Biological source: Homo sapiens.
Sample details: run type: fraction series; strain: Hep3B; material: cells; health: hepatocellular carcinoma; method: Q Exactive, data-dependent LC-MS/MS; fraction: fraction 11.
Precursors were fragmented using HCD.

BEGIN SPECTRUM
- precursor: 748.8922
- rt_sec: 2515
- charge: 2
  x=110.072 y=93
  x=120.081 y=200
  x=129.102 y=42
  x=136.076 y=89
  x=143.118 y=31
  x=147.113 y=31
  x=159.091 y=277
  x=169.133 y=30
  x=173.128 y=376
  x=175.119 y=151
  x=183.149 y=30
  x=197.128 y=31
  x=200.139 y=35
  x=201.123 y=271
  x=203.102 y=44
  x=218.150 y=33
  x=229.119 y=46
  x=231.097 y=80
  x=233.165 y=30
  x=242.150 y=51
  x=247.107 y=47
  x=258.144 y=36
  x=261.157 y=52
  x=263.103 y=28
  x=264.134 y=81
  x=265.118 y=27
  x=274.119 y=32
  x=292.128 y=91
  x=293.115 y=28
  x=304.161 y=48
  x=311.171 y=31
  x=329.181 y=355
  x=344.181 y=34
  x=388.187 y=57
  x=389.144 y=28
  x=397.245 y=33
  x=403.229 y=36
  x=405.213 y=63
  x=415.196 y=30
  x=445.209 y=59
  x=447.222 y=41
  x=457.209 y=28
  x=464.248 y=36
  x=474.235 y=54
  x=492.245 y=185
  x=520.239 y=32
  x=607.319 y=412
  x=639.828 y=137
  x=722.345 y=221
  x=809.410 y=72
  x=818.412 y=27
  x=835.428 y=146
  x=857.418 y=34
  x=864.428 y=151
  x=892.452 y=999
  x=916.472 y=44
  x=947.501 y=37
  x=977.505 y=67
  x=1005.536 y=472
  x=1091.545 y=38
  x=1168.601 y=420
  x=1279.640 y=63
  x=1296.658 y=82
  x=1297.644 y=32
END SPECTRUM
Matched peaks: 175.119 y1 +R, 304.161 y2 +E, 403.229 y3 +V, 607.319 y5 +GF, 722.345 y6 +D, 835.428 y7 +L, 892.452 y8 +G, 1005.536 y9 +L, 1168.601 y10 +Y, 1296.658 y11 +Q, 201.123 b2 +SL, 329.181 b3 +Q, 492.245 b4 +Y, 1279.640 y11-NH3, 639.828 y11-H2O(2+), 311.171 b3-H2O, 474.235 b4-H2O, 173.128 a2, 464.248 a4, 229.119 LD internal, 242.150 LQ internal, 264.134 QY-CO internal, 292.128 QY internal, 405.213 LQY internal, 120.081 imm F, 136.076 imm Y
Ranked matches:
1. SLQYLGLDGFVER (0.99)
PTMs: none | Chemical formula: C68H105N17O21 | Theoretical neutral mass: 1495.7671 Da | Measured neutral mass: 1495.770 Da